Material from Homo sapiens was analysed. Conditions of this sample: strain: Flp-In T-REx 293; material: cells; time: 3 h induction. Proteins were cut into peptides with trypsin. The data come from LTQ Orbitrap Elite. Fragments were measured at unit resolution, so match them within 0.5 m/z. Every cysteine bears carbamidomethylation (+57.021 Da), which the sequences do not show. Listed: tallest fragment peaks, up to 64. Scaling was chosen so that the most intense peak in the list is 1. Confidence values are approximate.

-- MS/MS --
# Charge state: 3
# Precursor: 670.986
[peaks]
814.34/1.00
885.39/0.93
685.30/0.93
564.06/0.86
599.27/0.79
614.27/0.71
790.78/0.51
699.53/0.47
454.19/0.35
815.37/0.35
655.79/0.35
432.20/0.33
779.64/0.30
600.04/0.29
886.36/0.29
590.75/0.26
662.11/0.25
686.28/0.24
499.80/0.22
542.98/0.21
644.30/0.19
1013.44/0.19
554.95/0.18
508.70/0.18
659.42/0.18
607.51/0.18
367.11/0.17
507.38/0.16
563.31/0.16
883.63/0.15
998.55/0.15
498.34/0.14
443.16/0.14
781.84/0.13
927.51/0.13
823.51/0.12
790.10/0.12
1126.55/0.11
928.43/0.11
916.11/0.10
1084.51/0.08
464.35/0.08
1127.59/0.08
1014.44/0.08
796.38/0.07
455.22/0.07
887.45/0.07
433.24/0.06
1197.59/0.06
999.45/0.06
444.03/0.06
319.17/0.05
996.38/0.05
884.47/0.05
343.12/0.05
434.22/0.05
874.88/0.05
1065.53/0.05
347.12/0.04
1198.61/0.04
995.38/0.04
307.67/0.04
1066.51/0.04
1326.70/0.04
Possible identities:
  IK(+4)ADPDGPEAQAEACSGER(+6), probability 99%
Modifications: a SILAC label on K2 and a heavy SILAC label on R19
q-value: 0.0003
Protein match: H/ACA ribonucleoprotein complex subunit 2 (NHP2, Q9NX24)
Protein positions: 4-22
Organism: Homo sapiens
Precursor neutral mass: 2009.936 Da
Order not shown by the fragments: I1-K2, A3-D4, P5-D6, G17-E18
Matched peaks: y_5²⁺ 307.67 | y_6²⁺ 343.12 | y_3 367.11 | b_4 432.20 | b_4 iso1 433.24 | y_8²⁺ 443.16 | y_4 454.19 | b_9²⁺ 464.35 | y_9-H2O²⁺ 498.34 | b_10²⁺ 499.80 | y_9²⁺ 507.38 | y_10²⁺ 542.98 | b_11-H2O²⁺ 554.95 | b_11²⁺ 564.06 | b_12-NH3²⁺ or b_12-H2O²⁺ 590.75 | b_12²⁺ 599.27 | y_11²⁺ 607.51 | y_5 614.27 | b_6 644.30 | y_12²⁺ 655.79 | y_6 685.30 | y_6 iso1 686.28 | b_14²⁺ 699.53 | b_15²⁺ 779.64 | y_15²⁺ 790.78 | y_7-H2O 796.38 | y_7 814.34 | y_7 iso1 815.37 | y_17²⁺ 883.63 | y_8 885.39 | y_8 iso1 886.36 | b_18²⁺ 916.11 | b_9 927.51 | y_9-H2O 995.38 | y_9-NH3 996.38 | b_10 998.55 | b_10 iso1 999.45 | y_9 1013.44 | y_9 iso1 1014.44 | y_10 1084.51 | b_11 1126.55 | b_11 iso1 1127.59 | b_12 1197.59 | b_12 iso1 1198.61 | b_13 1326.70